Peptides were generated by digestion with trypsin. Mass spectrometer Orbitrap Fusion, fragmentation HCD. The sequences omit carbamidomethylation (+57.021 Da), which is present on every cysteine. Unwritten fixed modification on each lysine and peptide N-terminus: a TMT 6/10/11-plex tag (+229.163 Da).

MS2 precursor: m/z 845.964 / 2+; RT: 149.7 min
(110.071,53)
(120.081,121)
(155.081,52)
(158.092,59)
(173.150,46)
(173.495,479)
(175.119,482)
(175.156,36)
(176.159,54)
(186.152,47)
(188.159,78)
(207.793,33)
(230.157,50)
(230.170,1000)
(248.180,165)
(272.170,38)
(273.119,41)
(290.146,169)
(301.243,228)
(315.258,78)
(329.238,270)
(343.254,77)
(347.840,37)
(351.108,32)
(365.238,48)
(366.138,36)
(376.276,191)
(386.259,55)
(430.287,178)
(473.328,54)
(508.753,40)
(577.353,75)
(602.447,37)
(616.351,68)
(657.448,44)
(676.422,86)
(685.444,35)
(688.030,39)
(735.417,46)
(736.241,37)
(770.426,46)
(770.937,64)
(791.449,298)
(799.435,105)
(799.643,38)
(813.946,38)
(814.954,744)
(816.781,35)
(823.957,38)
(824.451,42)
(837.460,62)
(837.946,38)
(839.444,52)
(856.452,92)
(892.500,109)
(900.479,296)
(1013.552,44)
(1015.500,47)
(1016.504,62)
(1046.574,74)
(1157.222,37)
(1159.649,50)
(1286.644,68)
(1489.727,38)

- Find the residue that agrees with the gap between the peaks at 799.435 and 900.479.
  The residue mass of threonine (T) is 101.048, which matches the gap of 101.044.

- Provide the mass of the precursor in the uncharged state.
  Multiplying (m/z − 1.00728) by 2 gives a neutral mass of 1689.913 Da.

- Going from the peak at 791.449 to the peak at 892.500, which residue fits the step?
  The observed gap, 101.051, agrees with the residue mass of threonine (T), 101.048.

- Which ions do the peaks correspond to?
  120.081 imm F | 158.092 y1-NH3 | 175.119 y1 | 230.170 intact tag | 273.119 y2-NH3 | 290.146 y2 | 301.243 a1 | 329.238 b1 | 430.287 b2 | 577.353 b3 | 676.422 b4 | 791.449 b5 | 799.435 y7 | 837.460 parent-NH3++ | 892.500 b6 | 900.479 y8 | 1015.500 y9 | 1046.574 b8 | 1159.649 b9

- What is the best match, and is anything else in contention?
  1. VTFVDTPGIIEN(deam)R	99%

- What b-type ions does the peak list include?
  b1, b2, b3, b4, b5, b6, b8 and b9.

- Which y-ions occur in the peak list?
  y1, y2, y7, y8 and y9.

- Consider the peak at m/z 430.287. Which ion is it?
  What appears at m/z 430.287 is b2, namely the first 2 residues (VT), charge 1+.